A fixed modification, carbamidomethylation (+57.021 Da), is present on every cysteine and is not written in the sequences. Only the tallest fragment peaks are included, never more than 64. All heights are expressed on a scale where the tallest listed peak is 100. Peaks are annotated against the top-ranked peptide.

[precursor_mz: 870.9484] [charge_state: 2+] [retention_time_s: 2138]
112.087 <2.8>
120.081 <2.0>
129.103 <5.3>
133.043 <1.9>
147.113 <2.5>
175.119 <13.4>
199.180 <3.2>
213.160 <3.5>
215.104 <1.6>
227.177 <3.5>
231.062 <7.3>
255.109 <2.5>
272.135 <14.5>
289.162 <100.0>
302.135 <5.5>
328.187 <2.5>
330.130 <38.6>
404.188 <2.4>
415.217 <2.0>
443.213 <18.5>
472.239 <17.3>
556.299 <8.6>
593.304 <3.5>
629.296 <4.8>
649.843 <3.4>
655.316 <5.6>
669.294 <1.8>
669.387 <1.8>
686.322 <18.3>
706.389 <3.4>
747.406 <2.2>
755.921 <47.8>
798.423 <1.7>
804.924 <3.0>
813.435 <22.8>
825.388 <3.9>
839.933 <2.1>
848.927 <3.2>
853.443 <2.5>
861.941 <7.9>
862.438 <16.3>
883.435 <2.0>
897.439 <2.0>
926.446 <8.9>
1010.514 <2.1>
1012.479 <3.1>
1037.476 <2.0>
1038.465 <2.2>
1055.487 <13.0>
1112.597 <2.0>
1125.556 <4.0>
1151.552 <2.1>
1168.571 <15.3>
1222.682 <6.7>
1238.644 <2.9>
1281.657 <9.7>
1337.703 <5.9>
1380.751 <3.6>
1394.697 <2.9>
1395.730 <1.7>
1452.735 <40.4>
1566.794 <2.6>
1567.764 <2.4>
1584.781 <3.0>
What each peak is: 112.09 -> R-NH3 immonium; 175.12 -> y1; 199.18 -> internal LL-CO; 213.16 -> internal VL; 215.10 -> internal DV; 227.18 -> internal LL; 231.06 -> b2; 272.14 -> y2-NH3; 289.16 -> y2; 302.14 -> a3; 328.19 -> internal DVL; 330.13 -> b3; 404.19 -> y3; 415.22 -> a4; 443.21 -> b4; 472.24 -> y8(2+); 556.30 -> b5; 593.30 -> y10(2+); 629.30 -> y5; 649.84 -> y11(2+); 669.29 -> y6-NH3; 669.39 -> b6; 686.32 -> y6; 706.39 -> y12(2+); 747.41 -> y13-NH3(2+); 755.92 -> y13(2+); 798.42 -> b7; 804.92 -> y14-NH3(2+); 813.44 -> y14(2+); 825.39 -> y7-NH3; 861.94 -> p-H2O(2+); 862.44 -> p-NH3(2+); 926.45 -> y8-NH3; 1055.49 -> y9-NH3; 1112.60 -> b10; 1168.57 -> y10-NH3; 1281.66 -> y11-NH3; 1337.70 -> b12; 1452.74 -> b13
Ranking:
1) DDVLLLETRGPQDNR: 99%
Mods: none
Chemical formula: C72H121N23O27
Precursor mass error: +1.2 ppm
Explained intensity: 87%
Bonds covered: 12 of 14
Neutral mass: 1739.882 Da

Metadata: Sample details: run type: standard. Fragmentation: HCD. Sample: chemically synthesised peptides.